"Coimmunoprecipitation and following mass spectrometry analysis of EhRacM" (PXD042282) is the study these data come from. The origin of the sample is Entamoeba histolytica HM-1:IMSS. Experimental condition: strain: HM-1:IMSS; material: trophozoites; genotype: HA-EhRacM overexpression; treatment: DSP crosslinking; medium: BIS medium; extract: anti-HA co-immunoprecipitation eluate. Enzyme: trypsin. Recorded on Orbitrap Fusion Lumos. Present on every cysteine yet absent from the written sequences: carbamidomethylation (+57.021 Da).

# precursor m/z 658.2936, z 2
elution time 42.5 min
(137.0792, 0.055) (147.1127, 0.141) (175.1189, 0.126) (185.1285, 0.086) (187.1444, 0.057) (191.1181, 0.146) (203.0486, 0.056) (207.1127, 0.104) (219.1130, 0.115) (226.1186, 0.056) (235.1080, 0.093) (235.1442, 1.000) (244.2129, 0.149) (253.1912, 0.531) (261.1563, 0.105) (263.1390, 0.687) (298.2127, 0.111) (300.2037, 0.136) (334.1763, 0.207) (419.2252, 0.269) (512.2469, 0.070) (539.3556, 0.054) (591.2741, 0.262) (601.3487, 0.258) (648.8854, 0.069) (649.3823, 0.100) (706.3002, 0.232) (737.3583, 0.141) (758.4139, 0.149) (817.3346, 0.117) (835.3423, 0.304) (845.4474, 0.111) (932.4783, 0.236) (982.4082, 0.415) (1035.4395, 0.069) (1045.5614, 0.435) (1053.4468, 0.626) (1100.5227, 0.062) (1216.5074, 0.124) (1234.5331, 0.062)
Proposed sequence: VYAFEDGDGTNK 99%
Chemical formula: C57H82N14O22
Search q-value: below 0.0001
Observed mass: 1314.573 Da
Identified fragments:
(137.0792, 0.055)(?) (147.1127, 0.141)(y(1)) (175.1189, 0.126)(?) (185.1285, 0.086)(?) (187.1444, 0.057)(?) (191.1181, 0.146)(internal AF-CO) (203.0486, 0.056)(?) (207.1127, 0.104)(internal YA-CO) (219.1130, 0.115)(internal AF) (226.1186, 0.056)(?) (235.1080, 0.093)(internal YA) (235.1442, 1.000)(a(2)) (244.2129, 0.149)(?) (253.1912, 0.531)(?) (261.1563, 0.105)(y(2)) (263.1390, 0.687)(b(2)) (298.2127, 0.111)(?) (300.2037, 0.136)(?) (334.1763, 0.207)(b(3)) (419.2252, 0.269)(y(4)) (512.2469, 0.070)(?) (539.3556, 0.054)(?) (591.2741, 0.262)(y(6)) (601.3487, 0.258)(?) (648.8854, 0.069)(?) (649.3823, 0.100)(?) (706.3002, 0.232)(y(7)) (737.3583, 0.141)(?) (758.4139, 0.149)(?) (817.3346, 0.117)(y(8)-H2O) (835.3423, 0.304)(y(8)) (845.4474, 0.111)(?) (932.4783, 0.236)(?) (982.4082, 0.415)(y(9)) (1035.4395, 0.069)(y(10)-H2O) (1045.5614, 0.435)(?) (1053.4468, 0.626)(y(10)) (1100.5227, 0.062)(?) (1216.5074, 0.124)(y(11)) (1234.5331, 0.062)(?)